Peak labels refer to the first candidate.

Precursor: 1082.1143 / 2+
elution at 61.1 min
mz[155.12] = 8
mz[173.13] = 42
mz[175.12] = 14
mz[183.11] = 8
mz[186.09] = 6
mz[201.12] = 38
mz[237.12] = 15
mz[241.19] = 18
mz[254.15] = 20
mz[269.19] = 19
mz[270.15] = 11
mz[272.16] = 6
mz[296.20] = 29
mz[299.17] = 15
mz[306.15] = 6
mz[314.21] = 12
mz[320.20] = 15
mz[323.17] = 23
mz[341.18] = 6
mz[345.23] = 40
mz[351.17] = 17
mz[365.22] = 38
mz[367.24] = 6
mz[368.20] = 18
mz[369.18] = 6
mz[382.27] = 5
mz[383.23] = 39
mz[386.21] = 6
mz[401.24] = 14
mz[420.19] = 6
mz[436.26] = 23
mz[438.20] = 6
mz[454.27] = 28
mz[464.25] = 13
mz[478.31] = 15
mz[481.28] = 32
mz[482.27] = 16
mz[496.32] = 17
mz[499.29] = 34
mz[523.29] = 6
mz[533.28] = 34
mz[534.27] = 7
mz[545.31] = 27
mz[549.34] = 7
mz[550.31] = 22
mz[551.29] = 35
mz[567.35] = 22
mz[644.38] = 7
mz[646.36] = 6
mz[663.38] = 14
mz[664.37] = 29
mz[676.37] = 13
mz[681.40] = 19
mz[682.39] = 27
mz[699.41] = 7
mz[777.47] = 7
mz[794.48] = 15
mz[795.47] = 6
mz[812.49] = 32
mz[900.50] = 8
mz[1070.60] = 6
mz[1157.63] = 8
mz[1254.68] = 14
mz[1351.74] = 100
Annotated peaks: 1351.74 [y14] | 173.13 [a2] | 345.23 [y3] | 383.23 [b4-H2O] | 201.12 [b2] | 812.49 [b8] | 296.20 [b3-H2O] | 545.31 [y5] | 567.35 [b6-H2O] | 254.15 [internal SLA-H2O] | 681.40 [b7-H2O] | 496.32 [b5-H2O] | 299.17 [internal LAN] | 794.48 [b8-H2O] | 175.12 [y1] | 401.24 [b4] | 1254.68 [y13] | 676.37 [y14^2+] | 314.21 [b3] | 183.11 [b2-H2O] | 1157.63 [y12] | 900.50 [y9] | 699.41 [b7] | 644.38 [y6] | 795.47 [b8-NH3] | 386.21 [internal SLAN] | 1070.60 [y11] | 523.29 [internal PPSGLA] | 186.09 [internal AN] | 272.16 [internal SLA]
Putative peptide: SLISLANLPPSGLANAVAEGIR [near certain, 99%]
PTMs: none | Monoisotopic mass: 2162.2059 Da | Error: +3.8 ppm | Intensity explained: 51% | Precursor neutral mass: 2162.214 Da | Order not fixed by the main ion series: S1-L2, L5-N7, G12-L13, A14-A16, A18-E19, G20-I21

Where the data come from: Sample source (organism): Homo sapiens. Fragmentation: HCD.